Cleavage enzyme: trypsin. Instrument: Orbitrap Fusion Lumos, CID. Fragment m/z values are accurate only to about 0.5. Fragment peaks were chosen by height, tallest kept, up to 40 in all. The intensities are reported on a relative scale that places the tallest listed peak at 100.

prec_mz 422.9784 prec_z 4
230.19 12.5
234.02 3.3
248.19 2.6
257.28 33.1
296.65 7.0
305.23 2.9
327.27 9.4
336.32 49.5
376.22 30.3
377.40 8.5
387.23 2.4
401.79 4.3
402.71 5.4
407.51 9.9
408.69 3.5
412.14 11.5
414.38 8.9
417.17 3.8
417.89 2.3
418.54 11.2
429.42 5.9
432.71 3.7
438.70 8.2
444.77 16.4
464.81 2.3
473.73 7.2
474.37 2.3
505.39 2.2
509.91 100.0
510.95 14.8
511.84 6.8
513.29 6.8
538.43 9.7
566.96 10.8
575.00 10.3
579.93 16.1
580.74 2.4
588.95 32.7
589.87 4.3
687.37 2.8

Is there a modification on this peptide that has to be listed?
Yes, record a TMT 6/10/11-plex tag on the N-terminus, carbamidomethylation on C5 and a TMT 6/10/11-plex tag on K10.

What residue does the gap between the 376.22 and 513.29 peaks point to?
The distance between the peaks is 137.07, which fits the residue mass of histidine (H), 137.06.

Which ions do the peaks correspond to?
509.91: b6++, 336.32: y4++, 257.28: y2++, 588.95: b8++, 376.22: y1, 579.93: b8-H2O++, 418.54: precursor-H2O++++, 538.43: b7++, 377.40: y1 isotope, 438.70: b9+++, 473.73: y6++, 513.29: y2

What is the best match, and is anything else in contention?
- [TMT6plex]-RPPYC[Carbamidomethyl]DGTHK[TMT6plex] (confidence 0.99)

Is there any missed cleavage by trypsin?
No missed cleavages.

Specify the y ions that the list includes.
y1, y2, y4 and y6.